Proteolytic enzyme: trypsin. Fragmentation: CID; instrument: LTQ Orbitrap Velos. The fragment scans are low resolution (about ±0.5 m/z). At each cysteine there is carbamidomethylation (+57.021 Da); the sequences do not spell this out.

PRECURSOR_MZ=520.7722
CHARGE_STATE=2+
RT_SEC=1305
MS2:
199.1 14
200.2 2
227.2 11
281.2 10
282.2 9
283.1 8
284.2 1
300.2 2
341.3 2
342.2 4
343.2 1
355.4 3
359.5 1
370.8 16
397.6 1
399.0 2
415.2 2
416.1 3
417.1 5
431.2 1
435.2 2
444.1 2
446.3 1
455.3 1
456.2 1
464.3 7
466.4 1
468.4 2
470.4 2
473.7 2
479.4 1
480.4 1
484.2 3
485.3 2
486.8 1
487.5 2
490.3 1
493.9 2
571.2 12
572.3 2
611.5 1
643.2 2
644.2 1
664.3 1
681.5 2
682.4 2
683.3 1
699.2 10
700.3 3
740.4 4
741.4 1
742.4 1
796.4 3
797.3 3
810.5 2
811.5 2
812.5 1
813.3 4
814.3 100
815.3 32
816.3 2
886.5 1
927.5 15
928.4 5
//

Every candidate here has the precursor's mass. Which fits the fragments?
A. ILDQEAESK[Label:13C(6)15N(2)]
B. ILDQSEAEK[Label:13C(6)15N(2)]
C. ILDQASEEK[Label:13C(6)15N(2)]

Answer: B
Ion matches (b and y): 10 for A, 12 for B and 10 for C.

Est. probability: 99%
Peaks accounted for:
ion	m/z
a2	199.1
b2	227.2
b3	342.2
y3	355.4
y8²⁺	464.3
y4	484.2
y5	571.2
y5+i	572.3
y6	699.2
y6+i	700.3
b7-NH3	740.4
b7-NH3+i	741.4
y7-H2O	796.4
y7	814.3
y7+i	815.3
y8	927.5
y8+i	928.4